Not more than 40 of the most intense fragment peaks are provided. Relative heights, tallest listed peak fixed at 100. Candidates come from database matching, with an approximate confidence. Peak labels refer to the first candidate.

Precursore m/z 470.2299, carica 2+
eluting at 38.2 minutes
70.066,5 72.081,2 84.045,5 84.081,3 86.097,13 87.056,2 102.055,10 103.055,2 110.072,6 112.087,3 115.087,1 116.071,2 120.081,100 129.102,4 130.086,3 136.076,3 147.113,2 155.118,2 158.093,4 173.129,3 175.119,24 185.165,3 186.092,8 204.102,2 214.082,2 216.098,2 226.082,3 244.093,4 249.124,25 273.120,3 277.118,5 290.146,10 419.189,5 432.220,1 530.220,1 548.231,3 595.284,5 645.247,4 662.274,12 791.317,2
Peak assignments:
y1 175.119
y3 432.220
y4 595.284
y1-NH3 158.093
b3-H2O 214.082
imm(E-H2O) 84.045
imm(L/I) 86.097
imm(E) 102.055
imm(R-NH3) 112.087
imm(Y) 136.076
Call: GSSIYQER (probable)
Elemental formula: C39H62N12O15
Calculated mass: 938.4458 Da
Explained intensity: 23%
Backbone bonds with an ion: 3 of 7
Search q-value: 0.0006
From protein: Ribosome maturation factor RimM (rimM, P66655)
Protein positions: 78-85
Organism: Staphylococcus aureus
Order not fixed by the main ion series: G1-I4, Q6-E7

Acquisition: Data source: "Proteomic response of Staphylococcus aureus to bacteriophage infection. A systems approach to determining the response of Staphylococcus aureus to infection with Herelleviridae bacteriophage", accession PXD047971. The sample originates from Staphylococcus aureus. Experimental condition: strain: SA191REV (sequence type 239); material: cells; medium: LB. Protein cleavage by trypsin. Note that the instrument was Q Exactive HF.